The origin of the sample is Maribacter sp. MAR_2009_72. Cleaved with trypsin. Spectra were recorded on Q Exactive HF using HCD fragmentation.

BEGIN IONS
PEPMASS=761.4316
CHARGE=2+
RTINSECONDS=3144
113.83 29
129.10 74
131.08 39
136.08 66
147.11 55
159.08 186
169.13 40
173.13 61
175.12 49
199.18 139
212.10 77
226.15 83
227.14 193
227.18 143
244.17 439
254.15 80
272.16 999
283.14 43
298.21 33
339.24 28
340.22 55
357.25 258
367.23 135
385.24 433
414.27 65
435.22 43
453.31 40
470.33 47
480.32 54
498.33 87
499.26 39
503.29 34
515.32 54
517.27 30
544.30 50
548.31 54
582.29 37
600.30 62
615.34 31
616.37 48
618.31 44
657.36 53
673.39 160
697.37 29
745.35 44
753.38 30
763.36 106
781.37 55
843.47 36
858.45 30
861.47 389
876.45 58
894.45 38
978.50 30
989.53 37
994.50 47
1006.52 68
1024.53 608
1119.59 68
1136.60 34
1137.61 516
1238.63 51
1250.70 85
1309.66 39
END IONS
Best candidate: SALILYTSGTTGLPK
Probability: 99%
Modifications: none; Molecular formula: C69H116N16O22; Monoisotopic mass: 1520.8450 Da; Precursor error: +2.4 ppm; Intensity explained: 80%; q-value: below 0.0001; Measured neutral mass: 1520.849 Da; Stretches of unproven order: S1-A2, T7-S8
Interpreted peaks:
129.10  y1-H2O
131.08  a2
136.08  imm. Y
147.11  y1
159.08  b2
199.18  int LI-CO
226.15  y2-H2O
227.14  y2-NH3
227.18  int LI
244.17  y2
254.15  b3-H2O
272.16  b3
298.21  int ALI
339.24  y3-H2O
340.22  y3-NH3
357.25  y3
367.23  b4-H2O
385.24  b4
414.27  y4
470.33  a5
480.32  b5-H2O
498.33  b5
515.32  y5
616.37  y6
673.39  y7
861.47  y9
989.53  b10-H2O
1006.52  y10-H2O
1024.53  y10
1119.59  y11-H2O
1137.61  y11
1250.70  y12